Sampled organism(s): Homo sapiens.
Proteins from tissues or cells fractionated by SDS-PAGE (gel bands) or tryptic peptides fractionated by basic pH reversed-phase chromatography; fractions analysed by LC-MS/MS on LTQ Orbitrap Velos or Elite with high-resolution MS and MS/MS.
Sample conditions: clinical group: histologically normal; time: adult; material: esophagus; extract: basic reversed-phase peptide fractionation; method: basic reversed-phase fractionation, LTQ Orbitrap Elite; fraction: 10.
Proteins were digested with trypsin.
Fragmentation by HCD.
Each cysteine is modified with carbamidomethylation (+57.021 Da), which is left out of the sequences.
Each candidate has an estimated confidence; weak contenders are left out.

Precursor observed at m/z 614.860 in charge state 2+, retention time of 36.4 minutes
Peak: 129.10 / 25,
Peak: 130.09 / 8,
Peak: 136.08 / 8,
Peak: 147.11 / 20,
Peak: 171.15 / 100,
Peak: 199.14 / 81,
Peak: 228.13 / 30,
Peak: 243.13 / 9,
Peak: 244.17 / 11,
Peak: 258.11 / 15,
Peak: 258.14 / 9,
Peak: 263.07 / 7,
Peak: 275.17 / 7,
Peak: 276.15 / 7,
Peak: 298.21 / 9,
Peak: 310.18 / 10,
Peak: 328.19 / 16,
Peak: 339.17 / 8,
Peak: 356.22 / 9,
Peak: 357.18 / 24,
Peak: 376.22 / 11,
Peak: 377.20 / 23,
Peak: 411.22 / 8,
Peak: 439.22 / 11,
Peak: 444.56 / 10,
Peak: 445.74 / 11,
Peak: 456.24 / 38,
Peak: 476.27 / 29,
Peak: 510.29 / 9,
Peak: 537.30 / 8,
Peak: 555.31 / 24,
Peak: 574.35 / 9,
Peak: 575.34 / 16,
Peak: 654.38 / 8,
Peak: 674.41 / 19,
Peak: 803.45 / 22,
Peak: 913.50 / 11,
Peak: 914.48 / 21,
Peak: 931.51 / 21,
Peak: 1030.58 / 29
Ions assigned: 147.11 -> y1+; 276.15 -> y2+; 377.20 -> y3+; 476.27 -> y4+; 575.34 -> y5+; 674.41 -> y6+; 803.45 -> y7+; 931.51 -> y8+; 1030.58 -> y9+; 199.14 -> b2+; 298.21 -> b3+; 555.31 -> b5+; 654.38 -> b6+; 129.10 -> y1-H2O+; 130.09 -> y1-NH3+; 258.14 -> y2-H2O+; 913.50 -> y8-H2O+; 914.48 -> y8-NH3+; 537.30 -> b5-H2O+; 171.15 -> a2+; 228.13 -> int(VQ); 258.11 -> int(QE); 310.18 -> int(EVV-H2O); 328.19 -> int(EVV); 339.17 -> int(VQE-H2O); 357.18 -> int(VQE); 456.24 -> int(VVQE)
Possible sequences: {"VVVQEVVVTQ[+0.9840]K": "99%"}
PTMs: deamidation on Q10
Calculated monoisotopic mass: 1227.7075 Da
Backbone bonds with an ion: 9 of 10
From protein: Envoplakin (EVPL, Q92817)
Position in protein: 1370-1380
Organism: Homo sapiens
Residues the ladder does not order: none